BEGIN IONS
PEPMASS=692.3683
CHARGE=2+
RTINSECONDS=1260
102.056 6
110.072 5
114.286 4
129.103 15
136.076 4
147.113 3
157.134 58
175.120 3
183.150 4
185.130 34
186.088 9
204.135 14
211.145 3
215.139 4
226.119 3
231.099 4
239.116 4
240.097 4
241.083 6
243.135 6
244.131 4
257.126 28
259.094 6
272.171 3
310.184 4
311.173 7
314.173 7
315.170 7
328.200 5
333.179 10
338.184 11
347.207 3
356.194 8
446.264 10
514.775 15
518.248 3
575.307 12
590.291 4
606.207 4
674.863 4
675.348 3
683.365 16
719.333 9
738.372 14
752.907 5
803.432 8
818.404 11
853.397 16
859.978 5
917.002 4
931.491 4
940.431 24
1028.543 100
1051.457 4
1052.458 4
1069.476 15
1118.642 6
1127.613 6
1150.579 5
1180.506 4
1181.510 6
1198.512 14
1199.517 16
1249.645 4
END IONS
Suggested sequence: QGAVPLVEQDATR (confidence 99%)
Precursor mass error: +4.8 ppm | Intensity explained: 38% | Cleavages seen: 9 of 12 | Precursor neutral mass: 1382.722 Da
Peak annotations:
1028.54: y9
257.13: b3
683.37: precursor-18(2+)
514.78: y9(2+)
818.40: y7
338.18: b4-18
186.09: b2
719.33: y6
356.19: b4
1127.61: y10
102.06: imm E
328.20: a4
239.12: b3-18
240.10: b3-17
931.49: y8
590.29: y5
347.21: y3
175.12: y1
Likely co-fragmented peptide: ALEESNYELEGK, 2+, precursor 691.33. Ions: y1 147.11, b2 185.13, y2 204.14, b3 314.17, y3 333.18, y4 446.26, y5 575.31, y6 738.37

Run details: The sample: material: cells; genotype: wild type; treatment: electron donor: methanol; dose: 20 mM; medium: sulfate basal medium with cobalt and vitamin B12; time: mid-exponential phase. The peptides come from proteins digested with trypsin. Which instrument and fragmentation? Orbitrap Exploris 480 and HCD.